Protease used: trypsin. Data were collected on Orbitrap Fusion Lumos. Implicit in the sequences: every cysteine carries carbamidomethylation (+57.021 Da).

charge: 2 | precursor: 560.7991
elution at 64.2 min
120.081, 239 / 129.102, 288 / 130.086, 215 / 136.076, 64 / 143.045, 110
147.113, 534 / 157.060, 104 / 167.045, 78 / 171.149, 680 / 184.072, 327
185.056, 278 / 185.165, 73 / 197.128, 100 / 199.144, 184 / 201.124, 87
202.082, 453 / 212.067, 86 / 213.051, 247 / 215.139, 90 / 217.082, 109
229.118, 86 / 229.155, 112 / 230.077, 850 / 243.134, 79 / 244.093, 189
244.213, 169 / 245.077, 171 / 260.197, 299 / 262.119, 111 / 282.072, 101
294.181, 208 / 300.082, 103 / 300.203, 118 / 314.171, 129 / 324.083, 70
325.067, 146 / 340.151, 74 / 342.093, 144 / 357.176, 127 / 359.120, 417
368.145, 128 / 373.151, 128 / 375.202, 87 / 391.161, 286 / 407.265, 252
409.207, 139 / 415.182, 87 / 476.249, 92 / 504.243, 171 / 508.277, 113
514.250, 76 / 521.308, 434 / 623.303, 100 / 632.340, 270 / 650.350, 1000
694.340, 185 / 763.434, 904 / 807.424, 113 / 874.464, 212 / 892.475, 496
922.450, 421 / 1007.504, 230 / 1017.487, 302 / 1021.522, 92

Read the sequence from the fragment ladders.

A precursor at m/z 560.7991 with charge 2+ means a neutral mass of 1119.584 Da.

y ions, from the C-terminus, starting at water plus a proton (19.018):
y1 147.113: +128.095 = K
y2 294.181: +147.068 = F
y3 409.207: +115.026 = D
y4 508.277: +99.070 = V
y5 623.303: +115.026 = D
y6 694.340: +71.037 = A
y7 807.424: +113.084 = L/I
y8 922.450: +115.026 = D
y9 1021.522: +99.072 = V
Remainder from the last y ion to MH+: 99.07 = V

b series, read from the N-terminus, starting from a proton (1.007):
b2 199.144: +198.137 = perhaps V + V
b3 314.171: +115.027 = D

The sequence assigned to this spectrum is VVDLADVDFK, and its computed mass is 1119.581 Da. These steps cannot tell L from I.

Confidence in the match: almost certain
Annotation: {"y1": 147.113, "y2": 294.181, "y3": 409.207, "y4": 508.277, "y5": 623.303, "y6": 694.340, "y7": 807.424, "y8": 922.450, "y9": 1021.522, "b2": 199.144, "b3": 314.171, "y1-H2O": 129.102, "y1-NH3": 130.086, "a2": 171.149, "internal-DLAD": 415.182, "Imm-F": 120.081}